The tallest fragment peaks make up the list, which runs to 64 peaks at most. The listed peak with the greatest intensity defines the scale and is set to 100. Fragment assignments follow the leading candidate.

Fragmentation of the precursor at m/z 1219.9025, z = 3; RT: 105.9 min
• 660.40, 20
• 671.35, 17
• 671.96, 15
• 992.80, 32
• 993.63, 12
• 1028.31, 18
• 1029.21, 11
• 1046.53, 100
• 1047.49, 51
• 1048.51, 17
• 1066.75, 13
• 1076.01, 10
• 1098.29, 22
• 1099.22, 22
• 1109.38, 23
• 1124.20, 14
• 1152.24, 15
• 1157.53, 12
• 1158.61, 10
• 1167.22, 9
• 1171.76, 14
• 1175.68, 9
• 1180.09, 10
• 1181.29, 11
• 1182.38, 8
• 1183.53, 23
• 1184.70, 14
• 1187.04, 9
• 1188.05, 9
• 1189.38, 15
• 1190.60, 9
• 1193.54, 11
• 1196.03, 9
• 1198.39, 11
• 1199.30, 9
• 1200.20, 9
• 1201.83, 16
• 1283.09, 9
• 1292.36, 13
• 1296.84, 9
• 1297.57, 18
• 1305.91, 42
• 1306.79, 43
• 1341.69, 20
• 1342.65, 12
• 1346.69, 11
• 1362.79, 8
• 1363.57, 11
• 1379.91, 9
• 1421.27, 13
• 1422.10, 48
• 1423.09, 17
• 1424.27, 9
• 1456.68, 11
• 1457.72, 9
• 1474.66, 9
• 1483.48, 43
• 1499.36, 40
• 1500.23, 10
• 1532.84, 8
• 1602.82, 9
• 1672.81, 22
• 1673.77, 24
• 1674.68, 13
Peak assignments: 660.40 is y6 | 1046.53 is y10 | 1183.53 is y11 +H | 1341.69 is y13 +GT | 671.35 is y13++ | 1456.68 is y14 +N[Deamidated] | 992.80 is y18++ | 1028.31 is y19++ +A | 1483.48 is y27++ | 1157.53 is b10 | 1532.84 is b13 +C[Carbamidomethyl]NT | 1306.79 is b23++ | 1499.36 is b27++ | 1047.49 is y10 isotope | 1158.61 is b10 isotope | 1184.70 is y11 isotope | 1342.65 is y13 isotope | 1457.72 is y14 isotope
Plausible peptides:
  MAETC[Carbamidomethyl]VPVLRC[Carbamidomethyl]NTAAPMWLN[Deamidated]GTHPSSDEGIVSR (0.80)
Measured neutral mass: 3656.686 Da

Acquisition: The sample under study is from Homo sapiens. The sample: method: Orbitrap Fusion Lumos, trypsin digest, CID. enzyme=trypsin. Fragmentation method: CID. Fragments were measured at unit resolution, so match them within 0.5 m/z.